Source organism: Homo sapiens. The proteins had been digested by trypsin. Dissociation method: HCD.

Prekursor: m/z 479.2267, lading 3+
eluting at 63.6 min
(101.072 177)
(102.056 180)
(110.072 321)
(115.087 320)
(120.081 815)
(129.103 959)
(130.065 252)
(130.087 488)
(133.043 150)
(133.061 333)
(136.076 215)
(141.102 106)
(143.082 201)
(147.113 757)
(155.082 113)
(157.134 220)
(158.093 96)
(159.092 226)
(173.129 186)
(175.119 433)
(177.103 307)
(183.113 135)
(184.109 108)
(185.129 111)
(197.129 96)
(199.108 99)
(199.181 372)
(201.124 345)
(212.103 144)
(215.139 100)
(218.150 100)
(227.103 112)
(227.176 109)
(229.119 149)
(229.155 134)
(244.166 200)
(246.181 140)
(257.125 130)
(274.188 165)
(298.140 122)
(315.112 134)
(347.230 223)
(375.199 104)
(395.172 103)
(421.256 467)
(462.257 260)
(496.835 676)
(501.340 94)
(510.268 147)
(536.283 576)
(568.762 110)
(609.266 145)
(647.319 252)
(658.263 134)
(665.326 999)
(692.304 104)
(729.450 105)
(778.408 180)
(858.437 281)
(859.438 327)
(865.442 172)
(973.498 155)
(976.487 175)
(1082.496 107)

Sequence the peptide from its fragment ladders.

The precursor's neutral mass is 1434.658 Da, given m/z 479.2267 and charge 3+.

The y ladder begins at 19.018 (water plus a proton) and is read from the C-terminus:
y1 175.119: +156.101 = R
y2 274.188: +99.069 = V
y3 421.256: +147.068 = F
y4 536.283: +115.027 = D
y5 665.326: +129.043 = E
y6 778.408: +113.082 = L/I
y7 865.442: +87.034 = S
y9 1082.496: +217.054 = possibly C(+57.02) + G (order not shown)
Last y ion to MH+: 353.17 = an unassigned stretch

b-ion series, N-terminus onward, starting at 1.007 (a proton):
b2 143.082: +142.075 = perhaps A + A
b3 257.125: +114.043 = N
b? 658.263: +401.138 = an unassigned stretch

Given the precursor mass, the b ion at 257.125 and the y ion at 1082.496 break bonds that are 97.05 apart: P

These steps get as far as <142.075>NP<217.054>SLEDFVR, leaving the gaps open. Any L could be I.

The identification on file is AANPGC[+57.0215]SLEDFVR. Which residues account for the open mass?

142.075 Da is AA, whose residues add up to 142.074.
217.054 Da is GC[+57.0215], whose residues add up to 217.052.
Total: 1434.656 Da calculated, 1434.658 Da from the precursor.

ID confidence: confident
Assignments:
- 102.056: imm. E
- 115.087: a2
- 120.081: imm. F
- 133.043: imm. C(cam)
- 143.082: b2
- 158.093: y1-NH3
- 175.119: y1
- 257.125: b3
- 274.188: y2
- 315.112: PGC[+57.0215] internal
- 421.256: y3
- 536.283: y4
- 647.319: y5-H2O
- 658.263: b7
- 665.326: y5
- 778.408: y6
- 865.442: y7
- 1082.496: y9